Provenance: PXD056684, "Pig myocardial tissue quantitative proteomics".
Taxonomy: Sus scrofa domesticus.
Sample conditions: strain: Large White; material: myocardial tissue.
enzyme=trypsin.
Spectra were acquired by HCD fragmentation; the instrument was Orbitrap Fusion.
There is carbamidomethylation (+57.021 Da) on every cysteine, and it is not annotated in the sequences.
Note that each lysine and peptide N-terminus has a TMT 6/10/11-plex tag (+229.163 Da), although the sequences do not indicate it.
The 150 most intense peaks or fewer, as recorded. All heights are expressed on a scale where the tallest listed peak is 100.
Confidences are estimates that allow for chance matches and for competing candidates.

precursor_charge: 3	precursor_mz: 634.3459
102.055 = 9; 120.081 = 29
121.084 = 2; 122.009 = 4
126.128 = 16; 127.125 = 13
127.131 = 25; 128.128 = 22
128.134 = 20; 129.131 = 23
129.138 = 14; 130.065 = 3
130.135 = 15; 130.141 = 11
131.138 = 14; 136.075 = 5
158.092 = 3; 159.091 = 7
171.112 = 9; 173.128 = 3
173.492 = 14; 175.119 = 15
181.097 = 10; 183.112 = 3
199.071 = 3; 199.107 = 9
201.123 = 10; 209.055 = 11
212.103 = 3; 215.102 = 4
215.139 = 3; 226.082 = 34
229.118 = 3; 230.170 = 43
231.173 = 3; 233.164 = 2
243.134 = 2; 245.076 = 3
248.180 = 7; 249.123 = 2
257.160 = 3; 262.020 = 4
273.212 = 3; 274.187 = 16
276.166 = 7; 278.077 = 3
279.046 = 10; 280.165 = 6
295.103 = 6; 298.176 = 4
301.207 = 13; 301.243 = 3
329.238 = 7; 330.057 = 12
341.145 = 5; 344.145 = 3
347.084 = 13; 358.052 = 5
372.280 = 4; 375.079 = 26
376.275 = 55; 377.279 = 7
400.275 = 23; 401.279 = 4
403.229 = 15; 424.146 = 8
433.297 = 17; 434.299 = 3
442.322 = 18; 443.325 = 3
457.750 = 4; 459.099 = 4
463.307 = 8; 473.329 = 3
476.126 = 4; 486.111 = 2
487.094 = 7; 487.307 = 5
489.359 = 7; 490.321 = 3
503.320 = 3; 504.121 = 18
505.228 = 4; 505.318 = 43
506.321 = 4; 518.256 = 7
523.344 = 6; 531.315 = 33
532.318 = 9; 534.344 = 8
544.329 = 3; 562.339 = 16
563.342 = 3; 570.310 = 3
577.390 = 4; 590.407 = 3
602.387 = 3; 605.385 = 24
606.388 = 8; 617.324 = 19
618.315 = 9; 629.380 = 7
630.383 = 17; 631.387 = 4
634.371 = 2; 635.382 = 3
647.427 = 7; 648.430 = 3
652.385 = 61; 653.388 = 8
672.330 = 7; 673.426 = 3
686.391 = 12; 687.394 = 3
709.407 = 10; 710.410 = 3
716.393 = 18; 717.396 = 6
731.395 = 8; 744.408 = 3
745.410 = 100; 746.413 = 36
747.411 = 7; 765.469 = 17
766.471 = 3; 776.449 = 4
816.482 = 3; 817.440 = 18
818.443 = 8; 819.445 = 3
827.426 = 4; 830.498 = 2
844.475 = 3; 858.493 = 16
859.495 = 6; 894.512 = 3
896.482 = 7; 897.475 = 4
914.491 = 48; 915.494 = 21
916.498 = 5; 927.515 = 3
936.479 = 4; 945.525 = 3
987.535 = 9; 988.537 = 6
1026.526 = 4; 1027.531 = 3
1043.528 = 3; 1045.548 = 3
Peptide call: AVMVDLEPTVVDEVR
ID confidence: confident, 99%
Chemical formula: C80[13C]4H142N19[15N]O27S | Calculated mass: 1900.0179 Da | Error: -1.0 ppm | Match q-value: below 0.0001 | Observed mass: 1900.016 Da | Residues the ladder does not order: none
What each peak is: 175.119 [y1], 274.187 [y2], 403.229 [y3], 518.256 [y4], 617.324 [y5], 716.393 [y6], 817.440 [y7], 914.491 [y8], 457.750 [y8^2], 1043.528 [y9], 301.207 [b1], 400.275 [b2], 531.315 [b3], 630.383 [b4], 745.410 [b5], 858.493 [b6], 987.535 [b7], 158.092 [y1-NH3], 257.160 [y2-NH3], 896.482 [y8-H2O], 273.212 [a1], 372.280 [a2], 503.320 [a3], 602.387 [a4], 830.498 [a6], 280.165 [internal PTV-H2O], 298.176 [internal PTV], 344.145 [internal VDE], 102.055 [E immonium], 230.170 [cleaved tag], 126.128 [reporter ion], 127.125 [reporter ion], 127.131 [reporter ion], 128.128 [reporter ion], 128.134 [reporter ion], 129.131 [reporter ion], 129.138 [reporter ion], 130.135 [reporter ion], 130.141 [reporter ion], 131.138 [reporter ion], 231.173 [cleaved tag iso1], 401.279 [b2 iso1], 532.318 [b3 iso1], 631.387 [b4 iso1], 717.396 [y6 iso1], 746.413 [b5 iso1], 747.411 [b5 iso2], 818.443 [y7 iso1], 819.445 [y7 iso2], 859.495 [b6 iso1], 915.494 [y8 iso1], 916.498 [y8 iso2], 988.537 [b7 iso1]